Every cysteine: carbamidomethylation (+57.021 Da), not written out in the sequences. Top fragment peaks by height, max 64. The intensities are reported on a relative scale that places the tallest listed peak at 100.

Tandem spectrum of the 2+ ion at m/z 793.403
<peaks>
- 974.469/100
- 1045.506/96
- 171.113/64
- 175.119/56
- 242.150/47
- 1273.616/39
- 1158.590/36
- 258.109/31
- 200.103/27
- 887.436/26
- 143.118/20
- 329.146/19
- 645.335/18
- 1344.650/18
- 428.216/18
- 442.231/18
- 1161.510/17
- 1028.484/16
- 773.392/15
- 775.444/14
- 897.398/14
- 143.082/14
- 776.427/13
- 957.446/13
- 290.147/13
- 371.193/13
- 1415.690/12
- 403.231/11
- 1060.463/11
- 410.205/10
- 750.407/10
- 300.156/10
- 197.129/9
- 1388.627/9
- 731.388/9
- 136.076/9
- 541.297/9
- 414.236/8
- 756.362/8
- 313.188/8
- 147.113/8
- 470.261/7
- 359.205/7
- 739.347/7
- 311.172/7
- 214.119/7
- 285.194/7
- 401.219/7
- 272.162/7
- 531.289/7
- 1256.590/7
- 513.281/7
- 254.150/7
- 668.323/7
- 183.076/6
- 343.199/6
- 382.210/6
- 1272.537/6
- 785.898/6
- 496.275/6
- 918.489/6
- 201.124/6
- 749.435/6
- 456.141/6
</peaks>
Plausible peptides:
1) VAAADLASNQNQLDR	0.99
Modifications: none
Molecular formula: C64H108N22O25
Monoisotopic mass: 1584.7856 Da
Share of listed intensity explained: 74%
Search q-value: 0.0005
Source protein: 12S seed storage protein CRB (CRB, P15456)
Species: Arabidopsis thaliana
Termini: one end was not made by the enzyme
Interpreted peaks: 143.082 -> int. AA | 143.118 -> a2+ | 171.113 -> b2+ | 175.119 -> y1+ | 214.119 -> int. AAA | 242.150 -> b3+ | 254.150 -> int. LAS-H2O | 258.109 -> int. AAD | 272.162 -> int. LAS | 285.194 -> a4+ | 290.147 -> y2+ | 300.156 -> int. ADL | 313.188 -> b4+ | 329.146 -> int. AAAD | 371.193 -> int. AADL | 403.231 -> y3+ | 410.205 -> b5-H2O+ | 428.216 -> b5+ | 513.281 -> y4-H2O+ | 531.289 -> y4+ | 541.297 -> b6+ | 645.335 -> y5+ | 756.362 -> y6-NH3+ | 773.392 -> y6+ | 887.436 -> y7+ | 957.446 -> y8-NH3+ | 974.469 -> y8+ | 1028.484 -> y9-NH3+ | 1045.506 -> y9+ | 1158.590 -> y10+ | 1256.590 -> y11-NH3+ | 1273.616 -> y11+ | 1344.650 -> y12+ | 1415.690 -> y13+

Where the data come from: Derived from Arabidopsis thaliana. Experimental condition: material: whole seedlings; time: 11 days old. Proteins were cut into peptides with trypsin. MS2 spectra: HCD, acquired on Orbitrap Fusion Lumos.